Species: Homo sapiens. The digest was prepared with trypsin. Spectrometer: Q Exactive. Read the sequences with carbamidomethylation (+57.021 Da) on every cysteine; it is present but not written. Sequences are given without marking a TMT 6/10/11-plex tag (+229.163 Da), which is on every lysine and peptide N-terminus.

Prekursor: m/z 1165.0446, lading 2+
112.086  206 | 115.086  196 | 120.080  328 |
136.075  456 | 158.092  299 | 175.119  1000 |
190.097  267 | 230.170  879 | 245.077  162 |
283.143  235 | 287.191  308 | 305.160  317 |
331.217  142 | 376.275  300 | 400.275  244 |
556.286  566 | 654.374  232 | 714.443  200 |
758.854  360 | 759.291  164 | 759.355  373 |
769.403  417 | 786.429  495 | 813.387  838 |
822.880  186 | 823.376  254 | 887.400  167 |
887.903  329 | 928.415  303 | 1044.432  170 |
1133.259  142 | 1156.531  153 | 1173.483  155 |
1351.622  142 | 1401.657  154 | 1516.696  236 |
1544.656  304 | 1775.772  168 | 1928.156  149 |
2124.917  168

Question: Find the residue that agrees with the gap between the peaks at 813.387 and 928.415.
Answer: Measured gap 115.028 versus residue mass 115.027: a match to aspartate (D).

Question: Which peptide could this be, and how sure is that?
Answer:
1. GIRDDIEEEDDQEAYFR, probability 99%

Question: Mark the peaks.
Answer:
- R-NH3 immonium, 112.086
- F immonium, 120.080
- Y immonium, 136.075
- y1-NH3, 158.092
- y1, 175.119
- tag ion, 230.170
- internal-ED, 245.077
- b1, 287.191
- y2-NH3, 305.160
- b2, 400.275
- y4, 556.286
- b4-NH3, 654.374
- b11++, 758.854
- b11++ iso1, 759.355
- b5-NH3, 769.403
- b5, 786.429
- y6, 813.387
- b12++, 822.880
- b12++ iso1, 823.376
- b13++, 887.400
- b13++ iso1, 887.903
- y7, 928.415
- precursor-NH3++, 1156.531
- b10, 1401.657
- b11, 1516.696

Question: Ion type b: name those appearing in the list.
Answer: b1, b2, b5, b10, b11, b12 and b13.

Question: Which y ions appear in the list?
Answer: y1, y4, y6 and y7.